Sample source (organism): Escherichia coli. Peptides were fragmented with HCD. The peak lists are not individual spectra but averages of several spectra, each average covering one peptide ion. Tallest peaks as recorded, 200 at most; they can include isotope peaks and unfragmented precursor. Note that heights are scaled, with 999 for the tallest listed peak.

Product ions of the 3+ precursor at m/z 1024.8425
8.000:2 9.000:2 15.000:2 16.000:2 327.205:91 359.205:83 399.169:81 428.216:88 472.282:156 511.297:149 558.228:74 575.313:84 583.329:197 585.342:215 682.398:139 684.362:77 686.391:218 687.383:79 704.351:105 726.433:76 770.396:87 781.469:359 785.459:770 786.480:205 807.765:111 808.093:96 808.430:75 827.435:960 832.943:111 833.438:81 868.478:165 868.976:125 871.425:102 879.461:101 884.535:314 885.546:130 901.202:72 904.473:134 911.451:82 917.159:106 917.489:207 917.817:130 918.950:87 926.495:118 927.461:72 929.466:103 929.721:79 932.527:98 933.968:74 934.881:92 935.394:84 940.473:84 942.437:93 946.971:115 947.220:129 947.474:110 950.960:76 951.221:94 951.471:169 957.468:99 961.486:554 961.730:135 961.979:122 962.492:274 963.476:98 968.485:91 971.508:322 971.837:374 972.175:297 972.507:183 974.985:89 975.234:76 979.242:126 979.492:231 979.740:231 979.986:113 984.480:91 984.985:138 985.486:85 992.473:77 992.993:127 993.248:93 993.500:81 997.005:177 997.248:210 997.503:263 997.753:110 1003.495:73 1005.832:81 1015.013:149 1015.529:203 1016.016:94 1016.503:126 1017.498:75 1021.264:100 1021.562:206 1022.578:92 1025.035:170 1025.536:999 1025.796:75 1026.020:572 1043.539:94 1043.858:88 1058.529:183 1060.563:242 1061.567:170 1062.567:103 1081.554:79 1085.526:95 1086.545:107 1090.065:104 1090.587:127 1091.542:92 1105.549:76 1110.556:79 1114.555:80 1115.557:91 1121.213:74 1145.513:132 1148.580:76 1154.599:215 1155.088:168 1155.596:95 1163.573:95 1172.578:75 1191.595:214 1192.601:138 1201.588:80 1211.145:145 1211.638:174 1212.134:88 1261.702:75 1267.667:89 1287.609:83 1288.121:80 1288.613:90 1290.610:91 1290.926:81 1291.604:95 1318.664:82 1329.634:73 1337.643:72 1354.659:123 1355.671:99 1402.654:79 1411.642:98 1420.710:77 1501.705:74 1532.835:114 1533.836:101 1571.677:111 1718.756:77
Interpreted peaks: y7 = 785.46, y26+++ 13C = 971.84, y26+++ = 971.51, y8 = 884.54, y26+++ 13C2 = 972.18, y18++ 13C = 997.50, y6 = 686.39, y21++ = 1154.60, y5 = 585.34, y25+++ 13C = 917.49, y9 = 1021.56, y26+++ 13C3 = 972.51, y18++ = 997.01, y22++ 13C = 1211.64, y21++ 13C = 1155.09, y16++ = 868.48, y9++ = 511.30, y22++ = 1211.15, y8 13C = 885.55, y25+++ 13C2 = 917.82, y19-H2O++ = 1016.50, y16++ 13C = 868.98, y15++ = 832.94, y25+++ = 917.16, y20++ = 1090.07, y17++ = 932.53, y21++ 13C2 = 1155.60, y9 13C = 1022.58, y23++ = 1267.67, y22++ 13C2 = 1212.13, y10++ = 575.31, y15++ 13C = 833.44, y6 13C = 687.38, y20-NH3++ = 1081.55, y13 = 1420.71, y11-NH3 = 1261.70, b11 = 1337.64
ID: C[+57.0215]YNTLLEEGEKAMLAAEQHVVTPALER
Reliability: 99%
Mods: carbamidomethylation on C1 | Monoisotopic mass: 3071.5056 Da | Share of listed intensity explained: 30% | Bonds covered: 17 of 26 | Residues whose order the peaks leave open: N3-T4, E8-G9, M13-L14, A15-E17, P23-R27